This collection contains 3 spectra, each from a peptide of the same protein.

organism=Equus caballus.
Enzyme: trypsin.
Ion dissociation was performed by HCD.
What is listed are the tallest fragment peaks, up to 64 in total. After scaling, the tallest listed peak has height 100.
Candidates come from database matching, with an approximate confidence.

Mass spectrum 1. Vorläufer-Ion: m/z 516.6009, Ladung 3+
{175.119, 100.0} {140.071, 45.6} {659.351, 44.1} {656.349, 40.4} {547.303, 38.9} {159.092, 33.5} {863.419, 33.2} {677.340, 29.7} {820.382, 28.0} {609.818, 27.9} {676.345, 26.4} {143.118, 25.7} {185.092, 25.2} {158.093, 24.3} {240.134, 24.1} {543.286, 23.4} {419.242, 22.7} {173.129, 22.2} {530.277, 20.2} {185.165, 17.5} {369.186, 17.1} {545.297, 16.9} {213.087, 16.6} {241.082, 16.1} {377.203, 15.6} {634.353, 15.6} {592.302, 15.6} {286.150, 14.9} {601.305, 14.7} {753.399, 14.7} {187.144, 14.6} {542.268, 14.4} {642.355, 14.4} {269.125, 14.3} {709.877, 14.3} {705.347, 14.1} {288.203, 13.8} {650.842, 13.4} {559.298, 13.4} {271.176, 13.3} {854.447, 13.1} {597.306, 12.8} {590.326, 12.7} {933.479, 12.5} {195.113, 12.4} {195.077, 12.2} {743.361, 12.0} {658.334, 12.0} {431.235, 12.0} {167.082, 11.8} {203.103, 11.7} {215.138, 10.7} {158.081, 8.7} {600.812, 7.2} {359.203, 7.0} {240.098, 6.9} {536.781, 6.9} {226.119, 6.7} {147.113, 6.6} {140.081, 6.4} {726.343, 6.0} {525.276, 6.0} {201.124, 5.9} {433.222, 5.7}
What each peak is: y(1)-17 158.093; internal-TV-28 173.129; y(1) 175.119; internal-TV 201.124; a(2) 203.103; b(2)-18 213.087; y(2)-17 271.176; internal-ER 286.150; y(2) 288.203; y(3) 419.242; y(4)-17 530.277; y(8)-17(2+) 536.781; internal-EREK 543.286; y(8)(2+) 545.297; y(4) 547.303; b(5)-18 597.306; y(9)-18(2+) 600.812; y(9)-17(2+) 601.305; y(9)(2+) 609.818; y(10)-17(2+) 650.842; y(5)-18 658.334; y(10)(2+) 659.351; y(5) 676.345; y(11)(2+) 709.877; b(6)-18 726.343; b(7)-18 854.447; y(7) 933.479
Best candidate: ETVEREKEQMLR
Chance of being right: 99%

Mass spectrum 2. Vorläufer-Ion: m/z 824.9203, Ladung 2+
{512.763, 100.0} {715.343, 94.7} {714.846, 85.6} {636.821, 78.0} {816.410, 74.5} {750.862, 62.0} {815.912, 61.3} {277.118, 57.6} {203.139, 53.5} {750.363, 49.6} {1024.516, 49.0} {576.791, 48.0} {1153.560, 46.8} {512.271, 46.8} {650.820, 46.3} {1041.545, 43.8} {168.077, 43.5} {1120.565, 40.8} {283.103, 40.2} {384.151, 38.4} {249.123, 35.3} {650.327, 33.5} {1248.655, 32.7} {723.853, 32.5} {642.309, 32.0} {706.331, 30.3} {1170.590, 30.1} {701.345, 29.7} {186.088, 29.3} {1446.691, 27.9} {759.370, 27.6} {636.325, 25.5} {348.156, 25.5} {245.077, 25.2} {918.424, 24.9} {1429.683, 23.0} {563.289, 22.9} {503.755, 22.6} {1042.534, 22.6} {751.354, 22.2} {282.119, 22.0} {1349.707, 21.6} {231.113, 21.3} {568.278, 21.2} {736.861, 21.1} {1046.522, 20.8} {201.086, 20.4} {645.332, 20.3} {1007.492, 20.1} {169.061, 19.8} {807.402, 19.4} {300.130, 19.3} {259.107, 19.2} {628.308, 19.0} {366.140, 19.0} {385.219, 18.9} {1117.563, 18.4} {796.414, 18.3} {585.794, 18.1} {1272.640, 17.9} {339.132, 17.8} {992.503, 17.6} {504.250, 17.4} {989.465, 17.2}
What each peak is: b(2)-18 168.077; b(2)-17 169.061; b(2) 186.088; internal-EA 201.086; y(2) 203.139; internal-DE 245.077; internal-EF-28 249.123; internal-EF-18 259.107; internal-EF 277.118; b(3)-18 282.119; b(3)-17 283.103; b(3) 300.130; internal-FEA 348.156; b(4)-17 384.151; internal-RID 385.219; b(9)-18(2+) 512.271; b(9)-17(2+) 512.763; b(10)-18(2+) 576.791; b(10)(2+) 585.794; b(11)-18(2+) 650.327; b(11)-17(2+) 650.820; b(12)-18(2+) 714.846; b(12)-17(2+) 715.343; b(12)(2+) 723.853; b(13)-18(2+) 750.363; b(13)-17(2+) 750.862; b(13)(2+) 759.370; b(7)-17 796.414; parent-18(2+) 815.912; parent-17(2+) 816.410; y(8) 992.503; b(9)-17 1024.516; b(9) 1041.545; y(9) 1120.565; b(10)-17 1153.560; b(10) 1170.590; y(10) 1248.655; y(11) 1349.707; b(12)-17 1429.683; b(12) 1446.691
Best candidate: QGNTKQRIDEFEAL
Chance of being right: 99%

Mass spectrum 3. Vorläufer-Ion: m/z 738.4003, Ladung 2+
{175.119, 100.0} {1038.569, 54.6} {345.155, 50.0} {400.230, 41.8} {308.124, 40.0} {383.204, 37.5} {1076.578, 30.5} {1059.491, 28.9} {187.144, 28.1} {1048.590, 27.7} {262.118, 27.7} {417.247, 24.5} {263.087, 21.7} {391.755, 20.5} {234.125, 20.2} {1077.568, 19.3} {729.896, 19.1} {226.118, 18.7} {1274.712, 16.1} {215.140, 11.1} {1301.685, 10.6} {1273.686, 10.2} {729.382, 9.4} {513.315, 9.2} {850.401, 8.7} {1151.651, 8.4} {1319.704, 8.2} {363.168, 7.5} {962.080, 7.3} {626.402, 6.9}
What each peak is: y(1) 175.119; internal-PQ 226.118; b(3) 308.124; y(3)-17 383.204; y(6)(2+) 391.755; y(3) 400.230; y(4) 513.315; y(5) 626.402; b(8) 850.401; y(9)-17 1038.569; b(10) 1076.578; y(10)-17 1151.651; a(12) 1273.686; b(12) 1301.685
Best candidate: SGYLGSERLIPQR
Chance of being right: 99%

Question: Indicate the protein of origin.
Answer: Ezrin (EZR, F7BPT4).

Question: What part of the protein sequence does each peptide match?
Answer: SGYLGSERLIPQR (222-234), ETVEREKEQMLR (409-420), QGNTKQRIDEFEAL (651-664).

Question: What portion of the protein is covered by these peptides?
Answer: 6% coverage, from 39 of 664 residues.